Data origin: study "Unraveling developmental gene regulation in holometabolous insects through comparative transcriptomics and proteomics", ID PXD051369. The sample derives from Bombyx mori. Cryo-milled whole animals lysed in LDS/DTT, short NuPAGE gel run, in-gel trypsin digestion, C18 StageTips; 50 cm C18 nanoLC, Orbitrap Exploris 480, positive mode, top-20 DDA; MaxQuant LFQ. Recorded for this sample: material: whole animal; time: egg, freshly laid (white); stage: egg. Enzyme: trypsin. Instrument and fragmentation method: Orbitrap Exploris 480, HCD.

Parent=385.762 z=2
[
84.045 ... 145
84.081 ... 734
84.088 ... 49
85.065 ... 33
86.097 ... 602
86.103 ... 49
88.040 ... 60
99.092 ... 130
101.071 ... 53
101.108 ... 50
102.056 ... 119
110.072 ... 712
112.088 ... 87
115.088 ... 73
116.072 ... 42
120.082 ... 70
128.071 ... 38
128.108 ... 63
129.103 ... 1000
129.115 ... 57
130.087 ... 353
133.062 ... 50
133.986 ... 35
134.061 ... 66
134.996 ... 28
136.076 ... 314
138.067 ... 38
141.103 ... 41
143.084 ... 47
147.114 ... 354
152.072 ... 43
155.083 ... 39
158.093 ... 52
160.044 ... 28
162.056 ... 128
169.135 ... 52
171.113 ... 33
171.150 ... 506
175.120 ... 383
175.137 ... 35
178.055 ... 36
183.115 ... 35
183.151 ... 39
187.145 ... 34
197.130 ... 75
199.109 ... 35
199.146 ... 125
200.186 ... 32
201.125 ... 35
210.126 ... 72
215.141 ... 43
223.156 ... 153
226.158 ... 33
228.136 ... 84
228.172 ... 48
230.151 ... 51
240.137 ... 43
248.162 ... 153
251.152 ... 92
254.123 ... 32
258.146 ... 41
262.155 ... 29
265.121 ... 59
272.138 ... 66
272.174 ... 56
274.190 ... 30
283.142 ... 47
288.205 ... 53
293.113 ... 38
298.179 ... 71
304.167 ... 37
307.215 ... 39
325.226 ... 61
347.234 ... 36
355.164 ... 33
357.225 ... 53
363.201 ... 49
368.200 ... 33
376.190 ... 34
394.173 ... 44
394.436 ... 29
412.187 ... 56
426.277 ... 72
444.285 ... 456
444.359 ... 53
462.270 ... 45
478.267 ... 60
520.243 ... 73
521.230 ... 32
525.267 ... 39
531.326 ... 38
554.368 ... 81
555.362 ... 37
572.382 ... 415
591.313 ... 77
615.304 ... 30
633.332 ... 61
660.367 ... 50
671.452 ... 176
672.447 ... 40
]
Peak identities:
ion	m/z
K-17 immonium	84.081
K immonium	101.108
y1-18	129.103
y1-17	130.087
y1	147.114
a2	171.150
b2	199.146
y2-18	230.151
y2	248.162
int(PVT)	298.179
int(VKP)	325.226
y3	347.234
y4-18	426.277
y4	444.285
y5-18	554.368
y5-17	555.362
y5	572.382
y6	671.452
Best match: VVKPVTK (near certain)
Molecular formula: C36H67N9O9
Calculated mass: 769.5062 Da
Matched intensity: 43%
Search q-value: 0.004
Measured neutral mass: 769.509 Da
Residues whose order the peaks leave open: none